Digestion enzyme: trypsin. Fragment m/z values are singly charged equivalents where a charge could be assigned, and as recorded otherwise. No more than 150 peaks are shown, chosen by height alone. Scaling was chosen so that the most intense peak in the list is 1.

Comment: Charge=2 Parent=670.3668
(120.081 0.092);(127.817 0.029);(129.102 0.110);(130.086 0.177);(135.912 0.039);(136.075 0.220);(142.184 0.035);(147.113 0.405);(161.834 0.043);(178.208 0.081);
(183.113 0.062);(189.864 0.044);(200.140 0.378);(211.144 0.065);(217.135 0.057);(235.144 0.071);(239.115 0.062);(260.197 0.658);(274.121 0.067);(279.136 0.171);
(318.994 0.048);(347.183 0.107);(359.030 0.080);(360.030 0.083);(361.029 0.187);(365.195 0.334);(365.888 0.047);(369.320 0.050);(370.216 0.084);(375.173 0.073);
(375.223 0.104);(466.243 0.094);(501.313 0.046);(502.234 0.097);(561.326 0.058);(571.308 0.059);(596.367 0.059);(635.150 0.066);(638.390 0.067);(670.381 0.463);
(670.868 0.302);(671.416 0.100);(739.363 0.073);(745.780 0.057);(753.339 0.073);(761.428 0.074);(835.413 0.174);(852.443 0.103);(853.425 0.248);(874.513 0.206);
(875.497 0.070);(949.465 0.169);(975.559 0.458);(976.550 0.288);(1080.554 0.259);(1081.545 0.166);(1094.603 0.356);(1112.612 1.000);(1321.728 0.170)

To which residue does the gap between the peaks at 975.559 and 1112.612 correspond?
The spacing comes out at 137.053. That corresponds to histidine (H), residue mass 137.059.

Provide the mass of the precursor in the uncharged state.
1338.719 Da, calculated as (m/z − 1.00728) × 2.

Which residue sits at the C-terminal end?
K, that is, lysine.

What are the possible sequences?
NLHTLC[+57.0215]LLDIK 0.90

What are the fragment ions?
147.113 -> y_1; 260.197 -> y_2; 375.223 -> y_3; 761.428 -> y_6; 874.513 -> y_7; 975.559 -> y_8; 1112.612 -> y_9; 365.195 -> b_3; 466.243 -> b_4; 739.363 -> b_6; 852.443 -> b_7; 1080.554 -> b_9; 129.102 -> y_1-H2O; 130.086 -> y_1-NH3; 1094.603 -> y_9-H2O; 347.183 -> b_3-H2O; 835.413 -> b_7-NH3; 200.140 -> a_2; 670.381 -> precursor 2+; 239.115 -> HT internal; 274.121 -> LC[+57.0215] internal; 375.173 -> TLC[+57.0215] internal; 502.234 -> C[+57.0215]LLD internal

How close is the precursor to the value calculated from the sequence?
The theoretical m/z is 670.3738, which gives an error of -10.4 ppm.

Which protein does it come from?
diphthine methyl ester synthase (LOC118275691, A0A9R0DQ99, Spodoptera frugiperda), residues 156 to 166; the same sequence is also encoded elsewhere (other genes: 2).

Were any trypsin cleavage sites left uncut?
No.

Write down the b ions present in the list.
b3, b4, b6, b7 and b9.